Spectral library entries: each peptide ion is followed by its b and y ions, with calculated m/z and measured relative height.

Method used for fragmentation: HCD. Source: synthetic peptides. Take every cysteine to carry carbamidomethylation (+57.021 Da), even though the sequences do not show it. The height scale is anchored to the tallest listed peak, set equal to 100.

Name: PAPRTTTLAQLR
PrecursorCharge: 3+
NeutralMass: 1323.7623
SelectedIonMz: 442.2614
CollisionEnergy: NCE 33
mzs: [169.097, 175.119, 288.203, 312.677, 363.201, 416.262, 487.299, 530.317, 578.844, 600.383, 614.362, 624.346, 701.430, 725.394, 802.478, 903.526]
intensities: [17, 12, 4, 2, 2, 7, 19, 2, 100, 6, 46, 1, 2, 3, 1, 3]
ann: ["b2", "y1", "y2", "b6^2", "b7^2", "y3", "y4", "y9^2", "y10^2", "y5", "y11^2", "b6", "y6", "b7", "y7", "y8"]

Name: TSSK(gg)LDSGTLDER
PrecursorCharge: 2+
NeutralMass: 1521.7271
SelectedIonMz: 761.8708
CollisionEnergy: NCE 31
mzs: [175.119, 189.087, 304.162, 419.188, 518.257, 532.273, 624.315, 631.341, 633.320, 667.831, 690.342, 711.347, 746.368, 777.374, 833.400, 892.401, 1005.485, 1247.623, 1334.655]
intensities: [11, 6, 46, 9, 11, 11, 18, 11, 9, 30, 22, 10, 9, 52, 4, 100, 94, 8, 7]
ann: ["y1", "b2", "y2", "y3", "b4", "y4", "y10^2", "b5", "y5", "y11^2", "y6", "y12^2", "b6", "y7", "b7", "y8", "y9", "y10", "y11"]

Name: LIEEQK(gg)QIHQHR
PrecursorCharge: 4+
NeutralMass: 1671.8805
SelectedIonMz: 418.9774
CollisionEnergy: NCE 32
mzs: [175.119, 227.175, 289.151, 312.178, 345.693, 356.218, 409.723, 440.236, 530.792, 577.295, 594.821, 613.319, 659.342, 690.379, 723.863, 818.438]
intensities: [54, 18, 21, 46, 20, 5, 13, 80, 34, 100, 12, 5, 33, 49, 38, 36]
ann: ["y1", "b2", "y4^2", "y2", "y5^2", "b3", "y6^2", "y3", "y7^2", "y4", "y8^2", "b5", "y9^2", "y5", "y10^2", "y6"]

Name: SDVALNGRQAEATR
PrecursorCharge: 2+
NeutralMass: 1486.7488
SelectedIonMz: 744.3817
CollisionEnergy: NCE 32
mzs: [175.119, 203.066, 276.167, 302.135, 347.204, 373.172, 486.256, 547.283, 593.818, 643.352, 675.342, 813.421, 941.480, 1012.517, 1141.560, 1212.597, 1313.644]
intensities: [12, 2, 1, 10, 12, 9, 3, 2, 1, 100, 4, 3, 1, 2, 12, 3, 3]
ann: ["y1", "b2", "y2", "b3", "y3", "b4", "b5", "y5", "y11^2", "y12^2", "y6", "b8", "b9", "b10", "b11", "b12", "b13"]